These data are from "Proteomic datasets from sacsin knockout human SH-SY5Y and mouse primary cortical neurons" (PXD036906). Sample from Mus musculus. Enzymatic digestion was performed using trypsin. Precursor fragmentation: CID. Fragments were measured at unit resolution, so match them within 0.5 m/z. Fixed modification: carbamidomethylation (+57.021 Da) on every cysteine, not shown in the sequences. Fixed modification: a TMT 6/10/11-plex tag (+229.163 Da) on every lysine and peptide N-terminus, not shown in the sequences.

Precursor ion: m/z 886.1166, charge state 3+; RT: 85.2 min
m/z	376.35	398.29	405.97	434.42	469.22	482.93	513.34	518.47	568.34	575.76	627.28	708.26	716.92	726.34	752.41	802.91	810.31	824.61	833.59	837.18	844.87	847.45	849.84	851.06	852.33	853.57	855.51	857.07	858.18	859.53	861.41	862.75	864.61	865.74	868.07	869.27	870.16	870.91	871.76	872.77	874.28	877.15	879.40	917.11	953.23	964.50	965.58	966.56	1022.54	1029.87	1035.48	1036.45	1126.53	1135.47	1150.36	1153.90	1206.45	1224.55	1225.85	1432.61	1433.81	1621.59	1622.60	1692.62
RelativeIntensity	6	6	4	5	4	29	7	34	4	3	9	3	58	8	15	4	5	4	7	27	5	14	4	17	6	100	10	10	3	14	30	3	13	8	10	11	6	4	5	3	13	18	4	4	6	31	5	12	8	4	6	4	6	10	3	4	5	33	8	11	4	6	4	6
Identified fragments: 376.35 is y1 | 434.42 is y6^2 | 482.93 is y7^2 | 513.34 is y2 | 518.47 is y8^2 | 575.76 is y9^2 | 627.28 is b4-98 | 716.92 is y13^2 | 726.34 is b5-98 | 752.41 is y14^2 | 810.31 is y5 | 852.33 is y16^2 | 853.57 is p-98^3 | 855.51 is b6-98 | 917.11 is y17^2 | 953.23 is b6 | 964.50 is y7 | 965.58 is y7 iso1 | 966.56 is y18^2 | 1022.54 is b7-18 | 1035.48 is y8 | 1036.45 is y8 iso1 | 1126.53 is b9-98 | 1135.47 is b8-18 | 1224.55 is b9 | 1432.61 is y13 | 1433.81 is y13 iso1 | 1621.59 is b14 | 1622.60 is b14 iso1 | 1692.62 is b15
Proposed sequence: TVNT[Phospho]VESLAPGGADAPGPAEHK
Confidence in the match: low, 55%
Could also be: T[Phospho]VNTVESLAPGGADAPGPAEHK (low, 40%)
From protein: OTU domain-containing protein 7A (Otud7a, Q8R554); Position in protein: 826-847